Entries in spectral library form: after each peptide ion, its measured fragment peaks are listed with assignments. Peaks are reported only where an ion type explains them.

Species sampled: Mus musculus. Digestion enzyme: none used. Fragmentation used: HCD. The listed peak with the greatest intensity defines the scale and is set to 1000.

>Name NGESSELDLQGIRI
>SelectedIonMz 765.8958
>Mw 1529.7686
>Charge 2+
| Ion m/z | abundance | Annotation |
| :--- | :--- | :--- |
| 101.072 | 431 | imm(Q) |
| 102.056 | 1000 | imm(E) |
| 132.102 | 342 | y(1) |
| 172.072 | 928 | b(2) |
| 284.088 | 306 | b(3)-NH3 |
| 288.203 | 501 | y(2) |
| 301.115 | 927 | b(3) |
| 458.309 | 600 | y(4) |
| 586.368 | 368 | y(5) |
| 699.452 | 518 | y(6) |
| 814.479 | 746 | y(7) |
| 927.563 | 671 | y(8) |
| 1056.606 | 347 | y(9) |
| 1143.639 | 544 | y(10) |
| 1230.671 | 860 | y(11) |
Reliability: 99%

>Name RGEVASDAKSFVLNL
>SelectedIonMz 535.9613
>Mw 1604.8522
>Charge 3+
| Ion m/z | abundance | Annotation |
| :--- | :--- | :--- |
| 120.081 | 919 | imm(F) |
| 132.102 | 1000 | y(1) |
| 228.135 | 459 | y(2)-H2O |
| 229.118 | 684 | y(2)-NH3 |
| 246.145 | 690 | y(2) |
| 334.176 | 301 | internal SFV |
| 442.241 | 450 | b(4) |
| 492.249 | 294 | b(10)-H2O++ |
| 513.279 | 454 | b(5) |
| 565.784 | 253 | b(11)-H2O++ |
| 574.789 | 454 | b(11)++ |
| 624.323 | 336 | b(12)++ |
| 715.337 | 742 | b(7) |
| 786.374 | 777 | b(8) |
| 914.470 | 365 | b(9) |
Reliability: 99%

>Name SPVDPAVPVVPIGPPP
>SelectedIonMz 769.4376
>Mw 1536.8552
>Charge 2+
| Ion m/z | abundance | Annotation |
| :--- | :--- | :--- |
| 116.071 | 81 | y(1) |
| 155.082 | 146 | internal GP |
| 169.097 | 119 | internal PA |
| 195.113 | 107 | y(2)-H2O |
| 197.129 | 89 | internal PV |
| 213.124 | 764 | y(2) |
| 252.135 | 149 | internal GPP |
| 268.166 | 269 | internal PAV |
| 284.125 | 65 | internal DPA |
| 296.197 | 114 | internal VPV |
| 310.177 | 1000 | y(3) |
| 312.156 | 190 | internal PVD |
| 367.198 | 265 | y(4) |
| 399.188 | 302 | b(4) |
| 480.279 | 366 | y(5) |
| 506.335 | 64 | internal PVVPI |
| 563.356 | 194 | internal PAVPVV |
| 567.278 | 126 | b(6) |
| 577.335 | 480 | y(6) |
| 638.352 | 75 | a(7) |
| 648.336 | 89 | b(7)-H2O |
| 666.347 | 623 | b(7) |
| 676.404 | 63 | y(7) |
| 862.468 | 65 | b(9) |
| 872.525 | 354 | y(9) |
| 961.537 | 160 | b(10) |
Reliability: 99%

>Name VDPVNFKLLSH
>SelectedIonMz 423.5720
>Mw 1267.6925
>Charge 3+
| Ion m/z | abundance | Annotation |
| :--- | :--- | :--- |
| 110.072 | 349 | imm(H) |
| 120.081 | 222 | imm(F) |
| 156.077 | 972 | y(1) |
| 169.134 | 1000 | internal PV-CO |
| 185.093 | 107 | internal DP-CO |
| 187.108 | 863 | a(2) |
| 197.129 | 419 | internal PV |
| 213.087 | 121 | internal DP |
| 215.103 | 661 | b(2) |
| 225.099 | 183 | y(2)-H2O |
| 243.109 | 456 | y(2) |
| 311.172 | 284 | internal PVN |
| 352.207 | 425 | y(9)+++ |
| 356.193 | 200 | y(3) |
| 429.746 | 221 | y(7)++ |
| 469.278 | 215 | y(4) |
| 479.280 | 208 | y(8)++ |
| 503.298 | 92 | internal NFKL |
| 527.807 | 660 | y(9)++ |
| 597.373 | 161 | y(5) |
| 744.442 | 158 | y(6) |
| 858.485 | 360 | y(7) |
Reliability: 99%

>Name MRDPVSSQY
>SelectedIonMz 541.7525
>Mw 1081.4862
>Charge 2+
| Ion m/z | abundance | Annotation |
| :--- | :--- | :--- |
| 101.072 | 535 | imm(Q) |
| 136.076 | 971 | imm(Y) |
| 182.081 | 1000 | y(1) |
| 292.129 | 345 | y(2)-H2O |
| 293.113 | 448 | y(2)-NH3 |
| 403.176 | 308 | b(3) |
| 571.302 | 426 | a(5) |
| 599.298 | 945 | b(5) |
| 668.319 | 241 | b(6)-H2O |
| 686.330 | 598 | b(6) |
| 755.350 | 256 | b(7)-H2O |
| 773.360 | 391 | b(7) |
| 901.420 | 546 | b(8) |
Reliability: 99%